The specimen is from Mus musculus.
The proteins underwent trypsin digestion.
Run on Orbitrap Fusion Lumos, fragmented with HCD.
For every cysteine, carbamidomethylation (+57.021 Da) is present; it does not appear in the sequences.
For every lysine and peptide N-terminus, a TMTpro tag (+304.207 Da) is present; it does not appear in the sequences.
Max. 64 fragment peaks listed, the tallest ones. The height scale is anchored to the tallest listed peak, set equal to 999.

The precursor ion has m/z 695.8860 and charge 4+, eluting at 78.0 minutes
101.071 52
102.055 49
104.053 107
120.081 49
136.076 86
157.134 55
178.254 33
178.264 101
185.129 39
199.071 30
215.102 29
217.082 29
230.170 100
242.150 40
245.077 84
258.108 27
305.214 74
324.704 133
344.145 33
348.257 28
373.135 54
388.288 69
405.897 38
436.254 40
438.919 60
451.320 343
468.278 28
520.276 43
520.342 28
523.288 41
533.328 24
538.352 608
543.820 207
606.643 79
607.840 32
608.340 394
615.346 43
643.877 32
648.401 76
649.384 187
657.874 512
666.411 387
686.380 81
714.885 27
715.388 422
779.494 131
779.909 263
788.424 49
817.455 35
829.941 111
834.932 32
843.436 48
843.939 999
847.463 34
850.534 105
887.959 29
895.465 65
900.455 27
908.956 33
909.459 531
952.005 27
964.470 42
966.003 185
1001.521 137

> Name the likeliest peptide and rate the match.
MSMKEVDEQMLAIQSK (confidence 99%)

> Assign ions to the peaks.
{"101.071": "Imm-Q", "102.055": "Imm-E", "104.053": "Imm-M", "157.134": "int. LA-CO", "185.129": "int. LA", "215.102": "int. VD", "217.082": "int. DE-CO", "242.150": "int. IQ", "245.077": "int. DE", "258.108": "int. EQ", "305.214": "intact tag", "324.704": "y(3)-H2O(2+)", "344.145": "int. EVD", "373.135": "int. DEQ", "436.254": "b(1)", "451.320": "y(1)", "520.342": "y(2)-H2O", "523.288": "b(2)", "538.352": "y(2)", "543.820": "b(4)(2+)", "608.340": "b(5)(2+)", "648.401": "y(3)-H2O", "649.384": "y(3)-NH3", "657.874": "b(6)(2+)", "666.411": "y(3)", "715.388": "b(7)(2+)", "779.494": "y(4)", "779.909": "b(8)(2+)", "834.932": "b(9)-H2O(2+)", "843.939": "b(9)(2+)", "850.534": "y(5)", "900.455": "b(10)-H2O(2+)", "909.459": "b(10)(2+)", "966.003": "b(11)(2+)", "1001.521": "b(12)(2+)"}

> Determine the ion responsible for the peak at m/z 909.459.
The m/z 909.459 peak is b(10)(2+), meaning the first 10 residues (MSMKEVDEQM), charge 2+.

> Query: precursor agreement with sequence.
The mass error is +1.6 ppm, as the calculated m/z is 695.8849.

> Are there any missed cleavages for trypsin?
The chain stayed uncut after K4, which makes 1.

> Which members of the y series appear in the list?
y1, y2, y3, y4 and y5.